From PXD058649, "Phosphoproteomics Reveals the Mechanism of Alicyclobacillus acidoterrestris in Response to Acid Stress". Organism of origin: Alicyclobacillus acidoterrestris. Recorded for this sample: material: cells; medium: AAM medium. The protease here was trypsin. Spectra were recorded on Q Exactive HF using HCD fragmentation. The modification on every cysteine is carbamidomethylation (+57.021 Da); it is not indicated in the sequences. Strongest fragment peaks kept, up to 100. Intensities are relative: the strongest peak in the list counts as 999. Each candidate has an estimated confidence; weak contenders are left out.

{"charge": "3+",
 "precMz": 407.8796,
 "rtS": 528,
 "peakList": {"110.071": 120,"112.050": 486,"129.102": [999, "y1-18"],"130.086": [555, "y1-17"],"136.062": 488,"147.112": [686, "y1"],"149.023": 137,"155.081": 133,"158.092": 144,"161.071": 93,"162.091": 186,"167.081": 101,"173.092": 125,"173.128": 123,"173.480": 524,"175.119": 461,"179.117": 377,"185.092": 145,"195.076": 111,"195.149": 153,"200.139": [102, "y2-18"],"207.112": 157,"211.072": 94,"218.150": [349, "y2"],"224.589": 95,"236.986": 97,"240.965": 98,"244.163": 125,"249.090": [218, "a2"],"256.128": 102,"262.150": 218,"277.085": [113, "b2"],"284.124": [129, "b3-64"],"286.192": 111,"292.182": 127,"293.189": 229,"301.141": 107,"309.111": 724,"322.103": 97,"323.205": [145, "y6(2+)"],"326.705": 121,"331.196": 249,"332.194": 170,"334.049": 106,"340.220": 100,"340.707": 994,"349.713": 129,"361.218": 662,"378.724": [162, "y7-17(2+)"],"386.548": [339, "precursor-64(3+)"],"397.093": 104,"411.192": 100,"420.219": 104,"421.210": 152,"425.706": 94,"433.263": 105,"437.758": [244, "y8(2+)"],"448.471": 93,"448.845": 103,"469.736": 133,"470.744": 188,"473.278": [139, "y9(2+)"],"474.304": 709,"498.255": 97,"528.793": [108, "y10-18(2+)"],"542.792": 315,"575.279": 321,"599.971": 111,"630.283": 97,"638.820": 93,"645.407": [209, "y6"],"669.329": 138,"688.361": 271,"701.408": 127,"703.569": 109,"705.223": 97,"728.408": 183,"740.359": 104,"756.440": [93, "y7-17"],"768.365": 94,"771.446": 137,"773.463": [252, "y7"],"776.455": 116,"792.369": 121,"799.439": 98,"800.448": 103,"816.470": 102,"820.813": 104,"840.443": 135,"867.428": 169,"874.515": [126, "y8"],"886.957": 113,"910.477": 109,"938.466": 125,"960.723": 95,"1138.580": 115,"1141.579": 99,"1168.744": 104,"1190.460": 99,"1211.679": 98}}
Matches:
* M(ox)EATQTRAVAK 0.99
Mods: oxidation on M1
Formula: C49H88N16O18S
Monoisotopic mass: 1220.6183 Da
Mass error: -1.1 ppm
Matched intensity: 25%
From protein: Large ribosomal subunit protein uL22 (rplV, T0D2Q6)